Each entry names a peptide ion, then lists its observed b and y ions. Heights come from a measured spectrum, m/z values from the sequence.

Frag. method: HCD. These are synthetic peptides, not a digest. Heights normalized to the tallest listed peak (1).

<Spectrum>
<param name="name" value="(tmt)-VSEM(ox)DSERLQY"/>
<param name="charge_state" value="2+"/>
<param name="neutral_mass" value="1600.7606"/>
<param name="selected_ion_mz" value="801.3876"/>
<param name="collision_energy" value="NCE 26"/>
<masses>329.2386 545.3132 579.3250 590.2793 710.8506 795.3995 807.3756 910.4265 1023.4502 1057.4619 1273.5365</masses>
<heights>0.312 0.125 0.125 0.125 0.250 1.000 0.562 0.062 0.125 0.062 0.312</heights>
<label>"b1" "b3" "y4" "b8 2+" "b10 2+" "y6" "b5" "y7" "b7" "y8" "y10"</label>
</Spectrum>

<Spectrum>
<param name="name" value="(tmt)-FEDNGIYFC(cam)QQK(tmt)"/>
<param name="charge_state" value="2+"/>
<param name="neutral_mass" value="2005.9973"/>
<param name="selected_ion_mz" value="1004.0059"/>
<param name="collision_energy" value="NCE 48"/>
<masses>376.2757 377.2386 504.3343 506.2812 621.3082 632.3929 735.3511 792.3726 905.4566 939.4919 1068.5199 1215.5884</masses>
<heights>0.390 0.520 0.160 0.390 1.000 0.060 0.450 0.790 0.190 0.030 0.060 0.030</heights>
<label>"y1" "b1" "y2" "b2" "b3" "y3" "b4" "b5" "b6" "y5" "b7" "b8"</label>
</Spectrum>

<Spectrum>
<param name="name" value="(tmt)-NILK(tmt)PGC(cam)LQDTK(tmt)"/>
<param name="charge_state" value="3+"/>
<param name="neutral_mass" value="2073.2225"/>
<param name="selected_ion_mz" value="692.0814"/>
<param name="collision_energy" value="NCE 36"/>
<masses>344.2131 376.2757 457.2972 464.3232 477.3234 541.3604 570.3813 592.3503 621.3757 677.9177 720.4089 752.9315 799.4604 809.4736 833.4930 849.9843 866.0156 993.5236 1147.5979</masses>
<heights>0.300 0.550 0.300 0.650 0.500 0.050 0.300 0.200 0.200 0.150 0.150 0.200 0.400 0.100 0.100 0.050 0.100 0.100 1.000</heights>
<label>"b1" "y1" "b2" "b4 2+" "y2" "b6 2+" "b3" "y3" "b7 2+" "b8 2+" "y4" "y9 2+" "b10 2+" "y10 2+" "y5" "b11 2+" "y11 2+" "y6" "y8"</label>
</Spectrum>

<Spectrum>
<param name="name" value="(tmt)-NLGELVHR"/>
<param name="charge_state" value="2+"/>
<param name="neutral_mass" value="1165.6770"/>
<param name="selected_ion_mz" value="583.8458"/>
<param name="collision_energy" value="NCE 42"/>
<masses>175.1190 312.1779 344.2131 411.2463 457.2972 514.3187 524.3303 643.3613 710.3944 756.4453 823.4785 855.5137</masses>
<heights>1.000 0.140 0.330 0.050 0.140 0.110 0.190 0.700 0.160 0.640 0.110 0.380</heights>
<label>"y1" "y2" "b1" "y3" "b2" "b3" "y4" "b4" "y6" "b5" "y7" "b6"</label>
</Spectrum>

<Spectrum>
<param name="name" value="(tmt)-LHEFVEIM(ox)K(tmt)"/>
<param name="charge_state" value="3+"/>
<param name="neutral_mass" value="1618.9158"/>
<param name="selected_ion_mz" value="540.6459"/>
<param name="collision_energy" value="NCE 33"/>
<masses>240.6602 262.1592 305.1815 318.7012 343.2543 376.2757 378.7157 428.2499 480.3132 492.7712 523.3112 549.3133 609.3558 636.3952 756.4242 765.4378 855.4926 864.5062 984.5352</masses>
<heights>0.130 0.090 0.840 0.120 0.110 0.520 1.000 0.290 0.320 0.400 0.540 0.010 0.550 0.230 0.270 0.190 0.100 0.040 0.110</heights>
<label>"b2 2+" "y2 2+" "b3 2+" "y3 2+" "b1" "y1" "b4 2+" "b5 2+" "b2" "b6 2+" "y2" "b7 2+" "b3" "y3" "b4" "y4" "b5" "y5" "b6"</label>
</Spectrum>

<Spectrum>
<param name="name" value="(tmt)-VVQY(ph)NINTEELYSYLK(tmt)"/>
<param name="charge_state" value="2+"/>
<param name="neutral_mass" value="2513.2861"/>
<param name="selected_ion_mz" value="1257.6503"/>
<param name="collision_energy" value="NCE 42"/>
<masses>329.2386 376.2757 428.3070 489.3598 556.3656 652.4232 739.4551 799.3953 902.5185 913.4382 1015.6025 1026.5222 1140.5652 1144.6451 1499.6980</masses>
<heights>1.000 0.490 0.510 0.200 0.320 0.100 0.130 0.080 0.070 0.140 0.030 0.050 0.030 0.020 0.010</heights>
<label>"b1" "y1" "b2" "y2" "b3" "y3" "y4" "b4" "y5" "b5" "y6" "b6" "b7" "y7" "b10"</label>
</Spectrum>

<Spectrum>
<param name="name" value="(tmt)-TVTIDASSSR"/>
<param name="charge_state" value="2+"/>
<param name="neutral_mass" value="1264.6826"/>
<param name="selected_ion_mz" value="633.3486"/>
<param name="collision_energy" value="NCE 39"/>
<masses>175.1190 262.1510 331.2179 349.1830 430.2863 436.2150 507.2521 531.3340 622.2791 644.4180 735.3632 759.4450 830.4821 917.5141 935.4792 1004.5461</masses>
<heights>0.310 0.060 0.360 0.030 0.390 0.050 1.000 0.270 0.080 0.130 0.050 0.620 0.120 0.090 0.140 0.030</heights>
<label>"y1" "y2" "b1" "y3" "b2" "y4" "y5" "b3" "y6" "b4" "y7" "b5" "b6" "b7" "y9" "b8"</label>
</Spectrum>

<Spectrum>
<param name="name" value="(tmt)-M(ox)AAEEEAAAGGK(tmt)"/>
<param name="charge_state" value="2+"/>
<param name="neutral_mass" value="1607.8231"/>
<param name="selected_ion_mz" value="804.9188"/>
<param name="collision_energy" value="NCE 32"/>
<masses>376.2757 377.2056 433.2972 448.2427 490.3187 519.2798 561.3558 632.3929 648.3224 703.4300 777.3651 832.4726 906.4076 961.5152 977.4447 1048.4818 1090.5577 1119.5189 1161.5948 1176.5404 1232.6320</masses>
<heights>0.260 0.460 0.300 0.220 1.000 0.260 0.790 0.610 0.250 0.720 0.260 0.540 0.270 0.620 0.250 0.270 0.450 0.200 0.420 0.070 0.580</heights>
<label>"y1" "b1" "y2" "b2" "y3" "b3" "y4" "y5" "b4" "y6" "b5" "y7" "b6" "y8" "b7" "b8" "y9" "b9" "y10" "b10" "y11"</label>
</Spectrum>

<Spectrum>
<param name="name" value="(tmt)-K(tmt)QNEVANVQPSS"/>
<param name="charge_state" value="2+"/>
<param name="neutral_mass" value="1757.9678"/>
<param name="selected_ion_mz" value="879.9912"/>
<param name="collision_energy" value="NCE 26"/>
<masses>193.0819 290.1347 418.1932 564.8425 621.8640 671.3982 735.4275 783.9539 827.4698 1057.6406 1128.6777 1242.7207 1341.7891 1469.8477</masses>
<heights>0.020 0.200 0.050 0.020 0.100 0.220 1.000 0.010 0.050 0.020 0.020 0.020 0.050 0.070</heights>
<label>"y2" "y3" "y4" "b6 2+" "b7 2+" "b8 2+" "b9 2+" "b10 2+" "b11 2+" "b5" "b6" "b7" "b8" "b9"</label>
</Spectrum>

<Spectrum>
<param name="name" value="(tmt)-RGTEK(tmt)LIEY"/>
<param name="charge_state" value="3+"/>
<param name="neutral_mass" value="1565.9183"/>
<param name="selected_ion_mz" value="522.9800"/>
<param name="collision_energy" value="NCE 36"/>
<masses>182.0812 193.6393 222.1500 311.1237 337.1952 386.2713 515.8241 572.3661 628.9082 673.3831 693.4294 894.5498 1181.6615</masses>
<heights>0.408 0.075 0.043 0.054 0.129 0.043 0.408 1.000 0.387 0.140 0.269 0.075 0.043</heights>
<label>"y1" "b1 2+" "b2 2+" "y2" "b4 2+" "b1" "b5 2+" "b6 2+" "b7 2+" "b4" "b8 2+" "y5" "y8"</label>
</Spectrum>